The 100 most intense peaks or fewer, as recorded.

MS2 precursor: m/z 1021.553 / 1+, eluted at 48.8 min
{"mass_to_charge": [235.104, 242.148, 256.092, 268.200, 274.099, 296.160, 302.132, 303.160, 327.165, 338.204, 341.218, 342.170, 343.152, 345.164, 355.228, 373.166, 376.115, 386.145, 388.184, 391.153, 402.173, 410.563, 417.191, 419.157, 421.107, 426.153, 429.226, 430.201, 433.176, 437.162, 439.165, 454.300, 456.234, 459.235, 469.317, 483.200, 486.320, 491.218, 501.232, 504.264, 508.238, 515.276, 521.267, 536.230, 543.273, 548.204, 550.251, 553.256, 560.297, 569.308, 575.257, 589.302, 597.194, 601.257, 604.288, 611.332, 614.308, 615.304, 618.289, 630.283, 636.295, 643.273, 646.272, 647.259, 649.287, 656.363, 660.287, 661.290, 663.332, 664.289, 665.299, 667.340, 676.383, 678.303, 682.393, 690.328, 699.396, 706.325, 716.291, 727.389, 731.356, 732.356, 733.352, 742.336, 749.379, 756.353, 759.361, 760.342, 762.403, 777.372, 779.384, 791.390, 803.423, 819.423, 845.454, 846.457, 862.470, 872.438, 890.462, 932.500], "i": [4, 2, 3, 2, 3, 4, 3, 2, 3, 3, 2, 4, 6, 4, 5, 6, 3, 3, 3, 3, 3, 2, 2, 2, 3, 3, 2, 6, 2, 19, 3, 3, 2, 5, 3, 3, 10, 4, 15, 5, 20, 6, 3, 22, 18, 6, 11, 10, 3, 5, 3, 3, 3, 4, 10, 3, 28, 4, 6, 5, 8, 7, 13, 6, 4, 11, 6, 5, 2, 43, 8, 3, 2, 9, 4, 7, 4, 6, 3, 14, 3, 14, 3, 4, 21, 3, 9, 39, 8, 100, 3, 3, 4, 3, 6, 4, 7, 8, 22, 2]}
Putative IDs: {"YASDVQLIL": "very high"}
PTMs: none
Chemical formula: C47H76N10O15
Theoretical neutral mass: 1020.5492 Da
Intensity explained: 52%
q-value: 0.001
Protein: Ras association domain-containing protein 8 (RASSF8, Q8NHQ8)
Neutral mass: 1020.546 Da
Matched peaks:
235.104 b2
242.148 internal QL
256.092 internal ASD-H2O
274.099 internal ASD
302.132 internal SDV
341.218 internal VQL
343.152 internal DVQ
355.228 internal QLI
373.166 internal ASDV
419.157 b4-H2O
437.162 b4
454.300 internal VQLI
456.234 internal DVQL
486.320 y4
508.238 a5
536.230 b5
636.295 a6
646.272 b6-H2O
647.259 b6-NH3
664.289 b6
665.299 b6 13C
682.393 y6-H2O
749.379 a7
759.361 b7-H2O
760.342 b7-NH3
777.372 b7
862.470 a8
872.438 b8-H2O
890.462 b8

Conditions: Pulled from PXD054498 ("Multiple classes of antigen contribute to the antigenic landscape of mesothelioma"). The specimen is from Homo sapiens. Conditions of this sample: material: pleural effusion cells; clinical group: epithelioid malignant pleural mesothelioma; extract: HLA class I peptides (W6/32 immunoprecipitation). Undigested sample; no protease applied. For these measurements the instrument was Bruker Daltonics timsTOF series.